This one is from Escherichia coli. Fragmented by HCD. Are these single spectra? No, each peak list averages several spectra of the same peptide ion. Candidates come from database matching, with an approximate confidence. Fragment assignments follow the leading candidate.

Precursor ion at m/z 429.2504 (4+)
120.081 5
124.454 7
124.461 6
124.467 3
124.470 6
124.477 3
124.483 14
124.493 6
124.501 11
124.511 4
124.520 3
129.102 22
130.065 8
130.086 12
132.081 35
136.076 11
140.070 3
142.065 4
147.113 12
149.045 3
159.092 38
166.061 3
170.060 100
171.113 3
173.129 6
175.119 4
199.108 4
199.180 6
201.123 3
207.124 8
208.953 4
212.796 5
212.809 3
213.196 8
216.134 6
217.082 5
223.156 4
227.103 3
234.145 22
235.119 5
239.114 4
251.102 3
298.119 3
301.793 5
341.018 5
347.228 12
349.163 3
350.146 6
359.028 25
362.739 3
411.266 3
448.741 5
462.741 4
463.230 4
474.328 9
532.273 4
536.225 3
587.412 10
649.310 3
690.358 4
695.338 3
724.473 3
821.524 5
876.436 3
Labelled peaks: {"y1": 147.113, "y2": 234.145, "y3": 347.228, "y4": 474.328, "y5": 587.412, "y6": 724.473, "y6(2+)": 362.739, "y7": 821.524, "y7(2+)": 411.266, "y1-H2O": 129.102, "y1-NH3": 130.086, "y2-H2O": 216.134, "b2-NH3": 298.119, "b4-NH3": 536.225, "b5-NH3": 649.310, "b7-NH3": 876.436, "int NPH": 349.163, "imm W": 159.092}
First choice: WQTHLINPHII[Methyl]LSK, probability 99%
Explained intensity: 31%
Protein: Ribosome-associated inhibitor A (raiA, P0AD49)
Residues: 30-43